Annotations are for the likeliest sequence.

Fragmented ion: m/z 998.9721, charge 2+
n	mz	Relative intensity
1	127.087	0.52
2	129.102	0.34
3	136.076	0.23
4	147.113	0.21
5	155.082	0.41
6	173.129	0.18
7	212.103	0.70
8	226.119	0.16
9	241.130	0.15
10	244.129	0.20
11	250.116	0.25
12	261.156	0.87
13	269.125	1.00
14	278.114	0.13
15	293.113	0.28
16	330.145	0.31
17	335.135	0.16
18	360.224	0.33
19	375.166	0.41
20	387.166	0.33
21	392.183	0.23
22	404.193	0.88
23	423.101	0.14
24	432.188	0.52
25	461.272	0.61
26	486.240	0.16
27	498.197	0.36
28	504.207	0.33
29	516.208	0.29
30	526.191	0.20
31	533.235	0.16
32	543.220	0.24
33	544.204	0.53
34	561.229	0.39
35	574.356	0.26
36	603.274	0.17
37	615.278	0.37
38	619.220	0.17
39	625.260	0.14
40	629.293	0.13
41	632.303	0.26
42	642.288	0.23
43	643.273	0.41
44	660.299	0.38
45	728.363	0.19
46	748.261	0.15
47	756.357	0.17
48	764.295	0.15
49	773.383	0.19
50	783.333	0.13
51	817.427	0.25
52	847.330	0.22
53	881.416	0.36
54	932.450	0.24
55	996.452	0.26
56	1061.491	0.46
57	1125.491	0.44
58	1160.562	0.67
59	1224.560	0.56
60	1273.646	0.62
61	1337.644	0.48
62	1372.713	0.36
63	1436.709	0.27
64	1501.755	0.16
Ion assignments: 147.113 y1 +K, 261.156 y2 +N, 360.224 y3 +V, 461.272 y4 +T, 574.356 y5 +L, 881.416 y7 +C[+57.0215]M[+15.9949], 996.452 y8 +D, 1125.491 y9 +E, 1224.560 y10 +V, 1337.644 y11 +I, 1436.709 y12 +V, 155.082 b2 +GP, 269.125 b3 +N, 432.188 b4 +Y, 561.229 b5 +E, 660.299 b6 +V, 773.383 b7 +I, 129.102 y1-H2O, 244.129 y2-NH3, 817.427 y7-CH4SO, 932.450 y8-CH4SO, 1061.491 y9-CH4SO, 1160.562 y10-CH4SO, 1273.646 y11-CH4SO, 1372.713 y12-CH4SO, 1501.755 y13-CH4SO, 543.220 b5-H2O, 544.204 b5-NH3, 642.288 b6-H2O, 643.273 b6-NH3, 756.357 b7-NH3, 127.087 a2, 241.130 a3, 404.193 a4, 533.235 a5, 632.303 a6, 212.103 internal PN, 278.114 internal NY, 293.113 internal YE, 375.166 internal PNY, 392.183 internal YEV, 423.101 internal DC[+57.0215]M[+15.9949], 504.207 internal PNYE, 603.274 internal PNYEV, 136.076 imm Y
Sequence: GPNYEVIVEDC[+57.0215]M[+15.9949]LTVNK (very strong)
Mods: carbamidomethylation on C11 and oxidation on M12
Matched intensity: 81%
Bonds covered: 14 of 16
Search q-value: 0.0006
Order not fixed by the main ion series: G1-P2, C11-M12

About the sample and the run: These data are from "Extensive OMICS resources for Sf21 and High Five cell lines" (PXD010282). The study's record names Spodoptera frugiperda and Trichoplusia ni. Sample details: strain: Sf21; material: cells; extract: tryptic peptides, high pH reversed-phase prefractionated; method: MaxQuant Andromeda peak list, HCD FTMS. Enzymatic digestion was performed using trypsin. These are deconvoluted peaks, so an ion of higher charge, the precursor included, can appear at its 1+ m/z.